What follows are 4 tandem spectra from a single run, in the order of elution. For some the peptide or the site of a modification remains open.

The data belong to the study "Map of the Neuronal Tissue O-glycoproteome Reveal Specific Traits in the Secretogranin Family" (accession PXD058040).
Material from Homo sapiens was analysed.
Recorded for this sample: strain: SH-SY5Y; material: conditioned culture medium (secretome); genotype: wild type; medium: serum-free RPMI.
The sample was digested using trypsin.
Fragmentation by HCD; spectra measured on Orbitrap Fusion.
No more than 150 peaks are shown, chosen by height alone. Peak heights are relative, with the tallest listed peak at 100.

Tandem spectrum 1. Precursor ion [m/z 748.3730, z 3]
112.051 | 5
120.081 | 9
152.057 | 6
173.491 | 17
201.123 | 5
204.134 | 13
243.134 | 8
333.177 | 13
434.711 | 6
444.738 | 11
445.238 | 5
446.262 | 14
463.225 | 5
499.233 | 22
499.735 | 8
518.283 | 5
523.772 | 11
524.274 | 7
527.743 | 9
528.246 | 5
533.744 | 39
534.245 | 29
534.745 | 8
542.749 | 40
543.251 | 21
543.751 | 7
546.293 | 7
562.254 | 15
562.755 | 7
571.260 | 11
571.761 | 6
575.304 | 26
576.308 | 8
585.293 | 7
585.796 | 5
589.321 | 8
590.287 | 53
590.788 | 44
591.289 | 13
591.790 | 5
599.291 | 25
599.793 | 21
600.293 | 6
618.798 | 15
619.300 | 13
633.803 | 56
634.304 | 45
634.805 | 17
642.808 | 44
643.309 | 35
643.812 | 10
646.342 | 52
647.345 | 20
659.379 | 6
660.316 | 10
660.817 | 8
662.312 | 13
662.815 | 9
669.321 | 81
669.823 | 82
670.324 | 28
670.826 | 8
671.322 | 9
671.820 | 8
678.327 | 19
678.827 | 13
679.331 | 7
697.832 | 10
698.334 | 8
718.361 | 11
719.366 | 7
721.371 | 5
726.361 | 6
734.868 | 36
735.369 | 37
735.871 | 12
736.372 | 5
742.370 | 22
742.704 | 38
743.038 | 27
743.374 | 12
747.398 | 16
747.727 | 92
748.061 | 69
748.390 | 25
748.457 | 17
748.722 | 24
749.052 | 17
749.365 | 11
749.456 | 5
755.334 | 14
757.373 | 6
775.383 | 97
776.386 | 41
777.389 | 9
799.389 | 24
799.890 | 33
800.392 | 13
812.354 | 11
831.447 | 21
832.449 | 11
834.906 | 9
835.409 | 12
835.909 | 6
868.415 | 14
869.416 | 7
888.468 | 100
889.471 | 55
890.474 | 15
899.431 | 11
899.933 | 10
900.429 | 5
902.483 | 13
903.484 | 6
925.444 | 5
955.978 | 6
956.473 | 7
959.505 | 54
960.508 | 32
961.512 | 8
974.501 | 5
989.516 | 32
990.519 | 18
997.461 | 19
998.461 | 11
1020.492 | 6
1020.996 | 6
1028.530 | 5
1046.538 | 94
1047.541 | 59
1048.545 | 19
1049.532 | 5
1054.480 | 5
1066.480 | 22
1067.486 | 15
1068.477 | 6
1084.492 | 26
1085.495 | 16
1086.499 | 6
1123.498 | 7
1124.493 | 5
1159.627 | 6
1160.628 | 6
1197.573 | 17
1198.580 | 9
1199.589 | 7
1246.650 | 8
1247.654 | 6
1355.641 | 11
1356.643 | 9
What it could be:
#1 RPEDQELESLSAIEAELEK(+57.02) [0.70]
#2 RPEDQELESLSAIEAELE(+57.02)K [0.05]
#3 another sequence or form [0.25]
Ions assigned, assuming the first: [(201.123, "int SL"), (204.134, "y1"), (243.134, "int EL"), (333.177, "y2"), (434.711, "b7(2+)"), (444.738, "y7(2+)"), (445.238, "y7(2+)+i"), (446.262, "y3"), (499.233, "b8(2+)"), (499.735, "b8(2+)+i"), (523.772, "y9(2+)"), (524.274, "y9(2+)+i"), (533.744, "b9-H2O(2+)"), (534.245, "b9-H2O(2+)+i"), (534.745, "b9-H2O(2+)+2i"), (542.749, "b9(2+)"), (543.251, "b9(2+)+i"), (543.751, "b9(2+)+2i"), (575.304, "y4"), (576.308, "y4+i"), (590.287, "b10-H2O(2+)"), (590.788, "b10-H2O(2+)+i"), (591.289, "b10-H2O(2+)+2i"), (591.790, "b10-H2O(2+)+3i"), (599.291, "b10(2+)"), (599.793, "b10(2+)+i"), (600.293, "b10(2+)+2i"), (633.803, "b11-H2O(2+)"), (634.304, "b11-H2O(2+)+i"), (634.805, "b11-H2O(2+)+2i"), (642.808, "b11(2+)"), (643.309, "b11(2+)+i"), (643.812, "b11(2+)+2i"), (646.342, "y5"), (647.345, "y5+i"), (669.321, "b12-H2O(2+)"), (669.823, "b12-H2O(2+)+i"), (670.324, "b12-H2O(2+)+2i"), (670.826, "b12-H2O(2+)+3i"), (678.327, "b12(2+)"), (678.827, "b12(2+)+i"), (679.331, "b12(2+)+2i"), (726.361, "b13-NH3(2+)"), (734.868, "b13(2+)"), (735.369, "b13(2+)+i"), (735.871, "b13(2+)+2i"), (736.372, "b13(2+)+3i"), (742.370, "parent-H2O(3+)"), (742.704, "parent-NH3(3+)"), (743.038, "parent-NH3(3+)+i"), (743.374, "parent-NH3(3+)+2i"), (755.334, "b6"), (757.373, "y6-H2O"), (775.383, "y6"), (776.386, "y6+i"), (777.389, "y6+2i"), (799.389, "b14(2+)"), (799.890, "b14(2+)+i"), (800.392, "b14(2+)+2i"), (834.906, "b15(2+)"), (835.409, "b15(2+)+i"), (835.909, "b15(2+)+2i"), (868.415, "b7"), (869.416, "b7+i"), (888.468, "y7"), (889.471, "y7+i"), (890.474, "y7+2i"), (899.431, "b16(2+)"), (899.933, "b16(2+)+i"), (900.429, "b16(2+)+2i"), (955.978, "b17(2+)"), (956.473, "b17(2+)+i"), (959.505, "y8"), (960.508, "y8+i"), (961.512, "y8+2i"), (997.461, "b8"), (998.461, "b8+i"), (1020.492, "b18(2+)"), (1020.996, "b18(2+)+i"), (1028.530, "y9-H2O"), (1046.538, "y9"), (1047.541, "y9+i"), (1048.545, "y9+2i"), (1066.480, "b9-H2O"), (1067.486, "b9-H2O+i"), (1084.492, "b9"), (1085.495, "b9+i"), (1086.499, "b9+2i"), (1159.627, "y10"), (1160.628, "y10+i"), (1197.573, "b10"), (1198.580, "b10+i"), (1199.589, "b10+2i"), (1246.650, "y11"), (1247.654, "y11+i"), (1355.641, "b12"), (1356.643, "b12+i")]

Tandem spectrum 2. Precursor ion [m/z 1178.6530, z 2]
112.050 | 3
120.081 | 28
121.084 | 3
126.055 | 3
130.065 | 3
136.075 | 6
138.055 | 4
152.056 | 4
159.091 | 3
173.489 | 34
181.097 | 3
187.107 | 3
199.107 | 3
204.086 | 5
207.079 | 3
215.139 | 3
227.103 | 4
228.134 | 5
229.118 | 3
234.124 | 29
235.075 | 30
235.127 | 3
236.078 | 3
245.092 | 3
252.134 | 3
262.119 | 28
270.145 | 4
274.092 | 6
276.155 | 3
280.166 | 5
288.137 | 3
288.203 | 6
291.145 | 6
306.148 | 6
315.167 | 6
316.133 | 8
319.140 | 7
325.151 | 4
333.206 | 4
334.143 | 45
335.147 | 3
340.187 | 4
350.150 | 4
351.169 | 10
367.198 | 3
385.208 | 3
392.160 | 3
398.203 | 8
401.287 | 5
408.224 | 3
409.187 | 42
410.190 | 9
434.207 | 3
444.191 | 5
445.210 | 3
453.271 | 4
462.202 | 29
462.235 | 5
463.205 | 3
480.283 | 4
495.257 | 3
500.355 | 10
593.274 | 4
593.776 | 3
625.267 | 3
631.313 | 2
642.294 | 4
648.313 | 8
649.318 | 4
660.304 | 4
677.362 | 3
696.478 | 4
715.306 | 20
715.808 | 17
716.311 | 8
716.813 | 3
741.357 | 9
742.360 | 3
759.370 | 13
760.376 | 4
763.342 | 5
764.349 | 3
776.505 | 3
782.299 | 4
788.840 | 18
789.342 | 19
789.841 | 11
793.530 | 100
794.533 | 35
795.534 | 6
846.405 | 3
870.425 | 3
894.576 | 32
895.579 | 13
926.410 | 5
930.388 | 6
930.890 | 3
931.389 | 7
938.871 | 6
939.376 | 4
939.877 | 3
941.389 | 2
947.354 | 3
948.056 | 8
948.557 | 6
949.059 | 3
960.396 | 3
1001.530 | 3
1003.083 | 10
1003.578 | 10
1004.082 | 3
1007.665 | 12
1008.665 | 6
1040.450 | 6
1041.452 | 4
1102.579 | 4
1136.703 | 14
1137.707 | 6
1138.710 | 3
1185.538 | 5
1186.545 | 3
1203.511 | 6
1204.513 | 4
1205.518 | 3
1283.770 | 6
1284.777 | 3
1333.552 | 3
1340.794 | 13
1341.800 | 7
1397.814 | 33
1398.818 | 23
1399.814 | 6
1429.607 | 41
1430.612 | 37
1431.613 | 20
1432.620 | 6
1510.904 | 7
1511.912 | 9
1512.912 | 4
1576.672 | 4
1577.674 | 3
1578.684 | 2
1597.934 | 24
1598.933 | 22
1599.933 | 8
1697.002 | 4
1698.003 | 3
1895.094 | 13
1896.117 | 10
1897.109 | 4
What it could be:
#1 M(+15.99)SVQPTVSLGGFEITPPVVLRL [0.99]
Ions assigned: [(120.081, "imm(F)"), (121.084, "imm(F)+i"), (181.097, "int PT-H2O"), (187.107, "int SV"), (199.107, "int PT"), (207.079, "a2"), (215.139, "int IT"), (228.134, "int VQ"), (235.075, "b2"), (236.078, "b2+i"), (262.119, "int GGF"), (270.145, "b3-CH4SO"), (288.203, "y2"), (306.148, "a3"), (315.167, "int SVQ"), (316.133, "b3-H2O"), (334.143, "b3"), (335.147, "b3+i"), (385.208, "int PTVS"), (398.203, "b4-CH4SO"), (401.287, "y3"), (434.207, "a4"), (444.191, "b4-H2O"), (462.202, "b4"), (463.205, "b4+i"), (495.257, "b5-CH4SO"), (500.355, "y4"), (642.294, "b6-H2O"), (660.304, "b6"), (696.478, "y6"), (741.357, "b7-H2O"), (742.360, "b7-H2O+i"), (759.370, "b7"), (760.376, "b7+i"), (776.505, "y7-NH3"), (793.530, "y7"), (794.533, "y7+i"), (795.534, "y7+2i"), (846.405, "b8"), (894.576, "y8"), (895.579, "y8+i"), (948.056, "y18(2+)"), (948.557, "y18(2+)+i"), (949.059, "y18(2+)+2i"), (1003.083, "y19-H2O(2+)"), (1003.578, "y19-H2O(2+)+i"), (1004.082, "y19-H2O(2+)+2i"), (1007.665, "y9"), (1008.665, "y9+i"), (1136.703, "y10"), (1137.707, "y10+i"), (1138.710, "y10+2i"), (1283.770, "y11"), (1284.777, "y11+i"), (1340.794, "y12"), (1341.800, "y12+i"), (1397.814, "y13"), (1398.818, "y13+i"), (1399.814, "y13+2i"), (1510.904, "y14"), (1511.912, "y14+i"), (1512.912, "y14+2i"), (1597.934, "y15"), (1598.933, "y15+i"), (1599.933, "y15+2i"), (1697.002, "y16"), (1698.003, "y16+i"), (1895.094, "y18")]

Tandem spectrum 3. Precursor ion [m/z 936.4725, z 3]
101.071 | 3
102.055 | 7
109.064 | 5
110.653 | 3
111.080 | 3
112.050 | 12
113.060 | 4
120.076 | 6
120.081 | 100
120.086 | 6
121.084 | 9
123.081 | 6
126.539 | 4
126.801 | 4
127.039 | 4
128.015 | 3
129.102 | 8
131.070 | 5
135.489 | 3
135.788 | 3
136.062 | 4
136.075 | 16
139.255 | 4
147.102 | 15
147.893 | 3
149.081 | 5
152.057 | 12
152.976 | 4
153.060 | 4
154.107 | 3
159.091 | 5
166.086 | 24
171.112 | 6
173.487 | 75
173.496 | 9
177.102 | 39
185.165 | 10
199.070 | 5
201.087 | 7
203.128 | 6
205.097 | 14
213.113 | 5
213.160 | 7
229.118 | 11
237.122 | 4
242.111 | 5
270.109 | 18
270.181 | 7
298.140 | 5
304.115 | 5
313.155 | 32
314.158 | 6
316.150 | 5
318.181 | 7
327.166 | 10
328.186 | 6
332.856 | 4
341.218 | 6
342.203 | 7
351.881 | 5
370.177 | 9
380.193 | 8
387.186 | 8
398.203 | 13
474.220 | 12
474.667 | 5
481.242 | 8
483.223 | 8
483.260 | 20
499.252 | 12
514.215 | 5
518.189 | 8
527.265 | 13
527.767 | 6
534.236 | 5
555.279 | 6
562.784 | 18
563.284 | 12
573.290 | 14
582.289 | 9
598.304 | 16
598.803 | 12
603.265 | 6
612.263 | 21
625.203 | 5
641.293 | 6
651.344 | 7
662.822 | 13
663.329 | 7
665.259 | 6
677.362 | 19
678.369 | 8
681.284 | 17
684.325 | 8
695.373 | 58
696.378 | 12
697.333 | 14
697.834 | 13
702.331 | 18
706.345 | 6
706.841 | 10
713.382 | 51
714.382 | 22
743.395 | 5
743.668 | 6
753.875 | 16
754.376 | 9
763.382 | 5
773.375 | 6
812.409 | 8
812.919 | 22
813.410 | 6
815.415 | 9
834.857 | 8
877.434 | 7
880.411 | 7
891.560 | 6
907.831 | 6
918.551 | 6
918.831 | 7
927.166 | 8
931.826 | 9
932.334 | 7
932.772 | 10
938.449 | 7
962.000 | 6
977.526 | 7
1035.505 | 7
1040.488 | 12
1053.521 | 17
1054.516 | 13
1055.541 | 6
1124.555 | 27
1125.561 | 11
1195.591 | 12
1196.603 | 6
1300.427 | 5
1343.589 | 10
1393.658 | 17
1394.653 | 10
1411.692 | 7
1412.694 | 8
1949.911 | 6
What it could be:
#1 TGPAATTLPDGAAAESLVESSEVAVIGFF [0.90]
Ions assigned: [(102.055, "imm(E)"), (120.081, "imm(F)"), (121.084, "imm(F)+i"), (166.086, "y1"), (270.109, "int PDG"), (270.181, "int VAV"), (298.140, "int VES-H2O"), (304.115, "int ESS"), (313.155, "y2"), (314.158, "y2+i"), (316.150, "int VES"), (318.181, "int IGF"), (327.166, "b4"), (341.218, "int AVIG"), (342.203, "int LVE"), (370.177, "y3"), (380.193, "b5-H2O"), (387.186, "int SEVA"), (398.203, "b5"), (481.242, "b6-H2O"), (483.223, "int PDGAAA"), (483.260, "y4"), (499.252, "b6"), (582.289, "b7-H2O"), (695.373, "b8-H2O"), (696.378, "b8-H2O+i"), (713.382, "b8"), (714.382, "b8+i"), (1035.505, "b12-H2O"), (1053.521, "b12"), (1054.516, "b12+i"), (1055.541, "y10"), (1124.555, "b13"), (1125.561, "b13+i"), (1195.591, "b14"), (1196.603, "b14+i"), (1393.658, "b16-H2O"), (1394.653, "b16-H2O+i")]

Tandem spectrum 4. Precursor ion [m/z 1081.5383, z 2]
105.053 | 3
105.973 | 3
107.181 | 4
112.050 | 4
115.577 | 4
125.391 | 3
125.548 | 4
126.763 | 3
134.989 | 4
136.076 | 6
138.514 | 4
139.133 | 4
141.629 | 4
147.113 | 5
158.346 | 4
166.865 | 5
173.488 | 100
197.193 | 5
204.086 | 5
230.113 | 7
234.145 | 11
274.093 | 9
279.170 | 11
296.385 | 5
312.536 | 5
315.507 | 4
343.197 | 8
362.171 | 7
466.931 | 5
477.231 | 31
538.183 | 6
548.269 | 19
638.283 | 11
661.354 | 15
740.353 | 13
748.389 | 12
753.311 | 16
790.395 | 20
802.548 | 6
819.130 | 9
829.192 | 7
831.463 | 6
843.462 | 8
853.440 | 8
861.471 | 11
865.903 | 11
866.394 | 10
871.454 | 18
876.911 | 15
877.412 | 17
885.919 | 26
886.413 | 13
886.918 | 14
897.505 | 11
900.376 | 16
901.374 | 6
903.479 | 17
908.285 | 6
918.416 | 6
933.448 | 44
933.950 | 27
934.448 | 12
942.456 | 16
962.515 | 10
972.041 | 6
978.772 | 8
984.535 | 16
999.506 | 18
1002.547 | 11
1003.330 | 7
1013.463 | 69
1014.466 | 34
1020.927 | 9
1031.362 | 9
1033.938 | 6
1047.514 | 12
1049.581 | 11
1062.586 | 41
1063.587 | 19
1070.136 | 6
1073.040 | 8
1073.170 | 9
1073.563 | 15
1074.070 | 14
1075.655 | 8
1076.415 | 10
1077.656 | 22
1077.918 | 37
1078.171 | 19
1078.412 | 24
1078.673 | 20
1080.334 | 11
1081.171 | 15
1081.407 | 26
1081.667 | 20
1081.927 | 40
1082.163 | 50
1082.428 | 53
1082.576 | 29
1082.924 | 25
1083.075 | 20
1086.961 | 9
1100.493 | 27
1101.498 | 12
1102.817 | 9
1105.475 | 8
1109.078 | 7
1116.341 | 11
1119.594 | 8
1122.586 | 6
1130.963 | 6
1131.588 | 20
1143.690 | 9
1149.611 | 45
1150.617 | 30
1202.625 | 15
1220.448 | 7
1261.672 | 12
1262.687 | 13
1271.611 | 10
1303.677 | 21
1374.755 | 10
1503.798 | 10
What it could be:
#1 FDVFEDFISPTTAAQTLLF [0.90]
Ions assigned: [(279.170, "y2"), (343.197, "int QTL"), (362.171, "b3"), (638.283, "b5"), (753.311, "b6"), (900.376, "b7"), (901.374, "b7+i"), (1013.463, "b8"), (1014.466, "b8+i"), (1062.586, "y10"), (1063.587, "y10+i"), (1073.040, "parent-NH3(2+)"), (1100.493, "b9"), (1101.498, "b9+i"), (1131.588, "y11-H2O"), (1149.611, "y11"), (1150.617, "y11+i"), (1262.687, "y12")]